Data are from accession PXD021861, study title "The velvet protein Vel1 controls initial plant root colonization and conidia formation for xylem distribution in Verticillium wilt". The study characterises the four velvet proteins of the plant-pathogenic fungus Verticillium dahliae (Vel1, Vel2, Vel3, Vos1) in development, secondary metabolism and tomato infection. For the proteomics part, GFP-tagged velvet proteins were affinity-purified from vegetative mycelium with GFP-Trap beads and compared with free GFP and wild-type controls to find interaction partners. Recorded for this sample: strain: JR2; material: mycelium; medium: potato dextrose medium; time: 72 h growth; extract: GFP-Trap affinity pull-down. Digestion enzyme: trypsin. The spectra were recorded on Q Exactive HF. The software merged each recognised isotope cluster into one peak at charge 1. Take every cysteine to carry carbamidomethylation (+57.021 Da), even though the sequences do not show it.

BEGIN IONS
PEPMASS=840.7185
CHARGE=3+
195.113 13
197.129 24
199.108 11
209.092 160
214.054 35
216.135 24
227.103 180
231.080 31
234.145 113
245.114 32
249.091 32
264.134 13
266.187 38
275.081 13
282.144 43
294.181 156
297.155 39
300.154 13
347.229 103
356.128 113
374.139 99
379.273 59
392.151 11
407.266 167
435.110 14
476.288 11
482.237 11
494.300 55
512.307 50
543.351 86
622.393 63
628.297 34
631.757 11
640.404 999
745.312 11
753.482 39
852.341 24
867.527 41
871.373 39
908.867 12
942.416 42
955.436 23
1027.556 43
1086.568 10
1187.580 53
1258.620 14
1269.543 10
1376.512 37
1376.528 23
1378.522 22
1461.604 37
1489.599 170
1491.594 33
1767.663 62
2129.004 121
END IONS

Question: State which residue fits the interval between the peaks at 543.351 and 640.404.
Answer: It works out to 97.053, which fits proline (P) (residue mass 97.053).

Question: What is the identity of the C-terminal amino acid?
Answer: Residue: lysine (K).

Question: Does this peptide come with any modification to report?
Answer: Affirmative: acetylation on the N-terminus and oxidation on M3.

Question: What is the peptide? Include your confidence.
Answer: (ac)-TTM(ox)PAQHGHNEACCNIPPVISK
Confidence: secure
Other contenders: none

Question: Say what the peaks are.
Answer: y2+ at 234.145, y3+ at 347.229, y5+ at 543.351, y6+ at 640.404, y7+ at 753.482, y8+ at 867.527, y9+ at 1027.556, y10+ at 1187.580, y11+ at 1258.620, y19+ at 2129.004, b2+ at 245.114, b3+ at 392.151, b11++ at 631.757, b15+ at 1767.663, y2-H2O+ at 216.135, y6-H2O+ at 622.393, b2-H2O+ at 227.103, b3-H2O+ at 374.139, b9-CH4SO+ at 955.436, internal PP at 195.113, internal PV at 197.129, internal TM(ox)-H2O at 231.080, internal TM(ox) at 249.091, internal CN at 275.081, internal PPV at 294.181, internal PAQ at 297.155, internal IPPV at 407.266, internal CCN at 435.110, internal PPVIS at 494.300, internal PAQHGH at 628.297